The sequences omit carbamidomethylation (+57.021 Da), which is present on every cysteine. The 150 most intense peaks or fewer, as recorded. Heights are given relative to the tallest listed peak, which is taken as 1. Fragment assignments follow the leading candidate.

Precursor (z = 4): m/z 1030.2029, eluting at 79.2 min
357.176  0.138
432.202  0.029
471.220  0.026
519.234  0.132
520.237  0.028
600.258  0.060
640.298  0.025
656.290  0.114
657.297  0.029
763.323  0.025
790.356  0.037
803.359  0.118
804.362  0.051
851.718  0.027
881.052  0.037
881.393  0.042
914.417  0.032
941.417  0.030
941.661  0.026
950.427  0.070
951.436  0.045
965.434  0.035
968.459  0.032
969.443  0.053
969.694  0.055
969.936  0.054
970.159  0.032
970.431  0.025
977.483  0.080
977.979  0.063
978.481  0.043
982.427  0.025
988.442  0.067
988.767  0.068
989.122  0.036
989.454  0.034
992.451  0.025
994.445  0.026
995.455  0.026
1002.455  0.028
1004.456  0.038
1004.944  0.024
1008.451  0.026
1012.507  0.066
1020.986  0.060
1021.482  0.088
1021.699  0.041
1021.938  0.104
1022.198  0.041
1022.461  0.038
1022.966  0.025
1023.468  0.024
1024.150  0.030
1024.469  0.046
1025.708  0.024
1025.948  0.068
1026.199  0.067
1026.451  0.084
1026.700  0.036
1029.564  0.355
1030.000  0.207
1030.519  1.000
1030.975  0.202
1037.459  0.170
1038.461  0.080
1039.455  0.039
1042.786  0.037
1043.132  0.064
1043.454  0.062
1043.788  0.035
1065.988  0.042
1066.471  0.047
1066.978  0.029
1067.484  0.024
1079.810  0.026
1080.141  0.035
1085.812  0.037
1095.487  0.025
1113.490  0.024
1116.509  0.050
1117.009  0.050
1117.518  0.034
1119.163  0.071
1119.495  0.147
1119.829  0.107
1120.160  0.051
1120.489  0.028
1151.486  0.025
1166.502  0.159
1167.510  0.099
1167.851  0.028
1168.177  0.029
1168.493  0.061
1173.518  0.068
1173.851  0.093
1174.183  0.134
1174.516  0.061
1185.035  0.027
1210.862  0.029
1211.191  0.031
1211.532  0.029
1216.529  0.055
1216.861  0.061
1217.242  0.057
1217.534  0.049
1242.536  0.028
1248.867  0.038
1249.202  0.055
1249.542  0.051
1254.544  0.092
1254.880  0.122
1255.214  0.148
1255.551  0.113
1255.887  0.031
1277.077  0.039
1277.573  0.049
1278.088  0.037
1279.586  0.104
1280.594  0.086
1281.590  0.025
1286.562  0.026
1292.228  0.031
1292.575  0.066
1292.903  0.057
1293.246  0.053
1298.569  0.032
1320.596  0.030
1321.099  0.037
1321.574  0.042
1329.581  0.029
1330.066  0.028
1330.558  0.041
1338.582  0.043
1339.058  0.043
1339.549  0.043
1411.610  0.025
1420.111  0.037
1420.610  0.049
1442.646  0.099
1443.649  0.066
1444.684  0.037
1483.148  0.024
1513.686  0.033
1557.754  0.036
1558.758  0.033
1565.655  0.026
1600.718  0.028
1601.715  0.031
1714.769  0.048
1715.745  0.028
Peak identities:
- y3, 432.20
- y4, 519.23
- y5, 656.29
- y6, 803.36
- y7, 950.43
- y8, 1037.46
- y9, 1166.50
- y10, 1279.59
- y10++, 640.30
- y11, 1442.65
- y12, 1513.69
- y13, 1600.72
- y14, 1714.77
- y15++, 914.42
- y17++, 1022.46
- y18++, 1065.99
- y19++, 1116.51
- y20++, 1185.04
- y20+++, 790.36
- y22++, 1277.08
- y22+++, 851.72
- y23++, 1320.60
- y25+++, 969.44
- y26+++, 988.44
- y27+++, 1042.79
- y29+++, 1119.16
- y30+++, 1173.52
- y31+++, 1216.53
- y32+++, 1254.54
- y33+++, 1292.23
- b3, 357.18
- b4, 471.22
- b5, 600.26
- b6, 763.32
- b13, 1565.66
- b24++, 1338.58
- b25++, 1420.11
- b24-H2O++, 1329.58
- b24-NH3++, 1330.07
- b25-NH3++, 1411.61
- precursor-H2O++++, 1025.71
- precursor-NH3++++, 1025.95
- internal LNEY, 520.24
- y5 isotope, 657.30
- y6 isotope, 804.36
- y7 isotope, 951.44
- y17++ isotope, 1022.97
- y17++ 2nd isotope, 1023.47
- precursor-NH3++++ isotope, 1026.20
- precursor-NH3++++ 2nd isotope, 1026.45
- precursor-NH3++++ 3rd isotope, 1026.70
- y8 isotope, 1038.46
- y19++ isotope, 1117.01
- y19++ 2nd isotope, 1117.52
- y29+++ isotope, 1119.50
- y29+++ 2nd isotope, 1119.83
- y29+++ 3rd isotope, 1120.16
- y9 isotope, 1167.51
- y30+++ isotope, 1173.85
- y30+++ 2nd isotope, 1174.18
- y30+++ 3rd isotope, 1174.52
- y31+++ isotope, 1216.86
- y32+++ isotope, 1254.88
- y32+++ 2nd isotope, 1255.21
- y32+++ 3rd isotope, 1255.55
- y22++ isotope, 1277.57
- y10 isotope, 1280.59
- y10 2nd isotope, 1281.59
- y23++ isotope, 1321.10
- b24-NH3++ isotope, 1330.56
- b25++ isotope, 1420.61
- y11 isotope, 1443.65
- y13 isotope, 1601.72
Putative peptide: NELNEYTQYGHESPSHTSSEINSAYLESFFHSCPR (confidence 99%)
Formula: C178H253N49O63S | Precursor mass error: +0.1 ppm | Intensity explained: 49% | Backbone bonds with an ion: 27 of 34 | Organism: Mus musculus | Measured neutral mass: 4116.782 Da | Residues whose order the peaks leave open: N1-E2, T7-Q8, H11-E12, P14-S15, S19-E20, C33-R35

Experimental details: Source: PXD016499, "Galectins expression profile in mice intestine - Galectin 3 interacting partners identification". In terms of species, the sample is from Mus musculus. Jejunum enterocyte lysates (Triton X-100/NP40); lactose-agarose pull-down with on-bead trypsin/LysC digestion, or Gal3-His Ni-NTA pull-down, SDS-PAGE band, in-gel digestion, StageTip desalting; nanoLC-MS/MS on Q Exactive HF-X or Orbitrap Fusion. Conditions of this sample: strain: C57BL/6; material: jejunum enterocytes. For digestion, trypsin was used. Fragmentation used: HCD.